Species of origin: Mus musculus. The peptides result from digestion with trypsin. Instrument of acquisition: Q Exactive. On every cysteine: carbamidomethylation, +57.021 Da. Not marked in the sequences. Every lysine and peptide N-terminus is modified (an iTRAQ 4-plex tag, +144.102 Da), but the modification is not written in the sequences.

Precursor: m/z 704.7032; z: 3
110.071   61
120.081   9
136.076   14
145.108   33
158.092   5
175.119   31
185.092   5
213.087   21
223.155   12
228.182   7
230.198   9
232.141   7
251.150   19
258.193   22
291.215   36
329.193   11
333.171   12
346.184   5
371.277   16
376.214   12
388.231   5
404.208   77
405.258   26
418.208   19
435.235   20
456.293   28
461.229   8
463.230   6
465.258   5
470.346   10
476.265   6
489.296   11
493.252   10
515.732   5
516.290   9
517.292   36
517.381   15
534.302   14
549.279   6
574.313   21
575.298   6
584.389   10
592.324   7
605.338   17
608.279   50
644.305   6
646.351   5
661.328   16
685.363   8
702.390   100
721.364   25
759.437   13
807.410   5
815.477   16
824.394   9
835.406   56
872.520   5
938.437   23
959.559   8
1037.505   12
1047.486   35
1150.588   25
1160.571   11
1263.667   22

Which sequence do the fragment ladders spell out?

Precursor: m/z 704.7032; charge: 3+; neutral mass: 2111.088 Da.

The y series goes from the C-terminus, and its starting value is water plus a proton (19.018):
y1 291.215: +272.197 = K(+144.10)
y2 405.258: +114.043 = N
y3 534.302: +129.044 = E
y4 605.338: +71.036 = A
y5 702.390: +97.052 = P
y6 815.477: +113.087 = L/I
The gap from the last y ion to the whole peptide (MH+) is 1296.62, which corresponds to a gap that this step does not resolve

Series: b; read from: N-terminus; start: a proton (1.007):
b1 232.141: +231.134 = S with the terminal +144.10
b2 346.184: +114.043 = N
b3 493.252: +147.068 = F
b4 608.279: +115.027 = D
b5 721.364: +113.085 = L/I
b6 835.406: +114.042 = N
b8 1047.486: +212.080 = a gap (could be D + P, in either order)
b9 1160.571: +113.085 = L/I

From b 1160.571, y 815.477 and the neutral mass: 137.05 = H

Sequence with mass gaps: SNFDLN<212.080>LHLPAENK. Any L could be I.

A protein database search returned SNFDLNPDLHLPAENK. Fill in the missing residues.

PD accounts for the 212.080 gap (calc. 212.080).
Whole peptide: calculated 2111.089 Da, measured 2111.088.

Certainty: almost certain, 99%
Assignments: 291.215 y1, 405.258 y2, 534.302 y3, 605.338 y4, 702.390 y5, 815.477 y6, 232.141 b1, 346.184 b2, 493.252 b3, 608.279 b4, 721.364 b5, 835.406 b6, 1047.486 b8, 1160.571 b9, 388.231 y2-17, 516.290 y3-18, 685.363 y5-17, 465.258 a3, 807.410 a6, 185.092 internal-PD-28, 213.087 internal-PD, 223.155 internal-LH-28, 251.150 internal-LH, 463.230 internal-PDLH, 110.071 imm. H, 120.081 imm. F, 145.108 tag ion